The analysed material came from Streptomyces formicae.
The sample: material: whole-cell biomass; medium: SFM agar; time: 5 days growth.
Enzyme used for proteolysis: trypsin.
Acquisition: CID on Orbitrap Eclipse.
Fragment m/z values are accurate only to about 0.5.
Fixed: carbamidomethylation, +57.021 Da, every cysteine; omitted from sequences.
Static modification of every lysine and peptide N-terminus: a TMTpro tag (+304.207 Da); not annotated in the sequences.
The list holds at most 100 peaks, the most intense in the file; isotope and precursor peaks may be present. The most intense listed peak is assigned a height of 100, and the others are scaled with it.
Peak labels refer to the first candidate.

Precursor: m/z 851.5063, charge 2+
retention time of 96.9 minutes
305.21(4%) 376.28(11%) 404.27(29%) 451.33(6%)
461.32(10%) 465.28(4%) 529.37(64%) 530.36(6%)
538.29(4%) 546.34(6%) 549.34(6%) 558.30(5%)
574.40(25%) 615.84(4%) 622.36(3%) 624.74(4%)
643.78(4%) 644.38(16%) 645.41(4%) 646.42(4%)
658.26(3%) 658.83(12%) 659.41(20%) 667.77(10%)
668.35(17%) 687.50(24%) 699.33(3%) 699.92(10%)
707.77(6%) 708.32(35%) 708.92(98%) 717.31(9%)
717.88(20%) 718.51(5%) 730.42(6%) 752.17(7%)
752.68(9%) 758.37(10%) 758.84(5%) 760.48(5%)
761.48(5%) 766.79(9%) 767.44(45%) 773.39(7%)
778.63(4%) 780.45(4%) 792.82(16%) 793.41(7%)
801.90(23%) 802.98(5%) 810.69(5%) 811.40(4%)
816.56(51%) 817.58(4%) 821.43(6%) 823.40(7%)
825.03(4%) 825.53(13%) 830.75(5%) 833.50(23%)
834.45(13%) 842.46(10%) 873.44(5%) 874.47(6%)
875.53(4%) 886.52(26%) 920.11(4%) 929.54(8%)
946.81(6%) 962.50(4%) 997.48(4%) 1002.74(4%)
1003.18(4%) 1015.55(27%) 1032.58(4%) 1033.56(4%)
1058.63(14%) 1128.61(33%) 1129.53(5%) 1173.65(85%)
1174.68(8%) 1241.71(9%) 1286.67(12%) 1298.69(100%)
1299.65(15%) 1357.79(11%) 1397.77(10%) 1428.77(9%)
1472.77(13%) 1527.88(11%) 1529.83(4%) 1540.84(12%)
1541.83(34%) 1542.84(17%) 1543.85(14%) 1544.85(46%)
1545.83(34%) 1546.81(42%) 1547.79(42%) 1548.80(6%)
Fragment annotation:
| m/z | ion |
|---|---|
| 376.28 | a1+ |
| 404.27 | b1+ |
| 461.32 | b2+ |
| 529.37 | y5+ |
| 530.36 | y5+ isotope |
| 546.34 | a3+ |
| 574.40 | b3+ |
| 644.38 | y6+ |
| 645.41 | y6+ isotope |
| 659.41 | a4+ |
| 687.50 | b4+ |
| 773.39 | y7+ |
| 816.56 | b5+ |
| 817.58 | b5+ isotope |
| 842.46 | p-H2O++ |
| 886.52 | y8+ |
| 929.54 | b6+ |
| 997.48 | y9-H2O+ |
| 1015.55 | y9+ |
| 1058.63 | b7+ |
| 1128.61 | y10+ |
| 1129.53 | y10+ isotope |
| 1173.65 | b8+ |
| 1174.68 | b8+ isotope |
| 1241.71 | y11+ |
| 1286.67 | b9+ |
| 1298.69 | y12+ |
| 1299.65 | y12+ isotope |
| 1357.79 | b10+ |
| 1428.77 | b11+ |
| 1527.88 | b12+ |
Candidate sequences:
* VGLIELEDIAAVR, firm, 99%
Mods: only the fixed ones | Formula: C70[13C]7H133N17[15N]2O23 | Calculated mass: 1700.9997 Da | Error: -1.0 ppm | Intensity explained: 44% | Bond coverage: 12 of 12 | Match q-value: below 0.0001 | Neutral mass: 1700.998 Da | Stretches of unproven order: none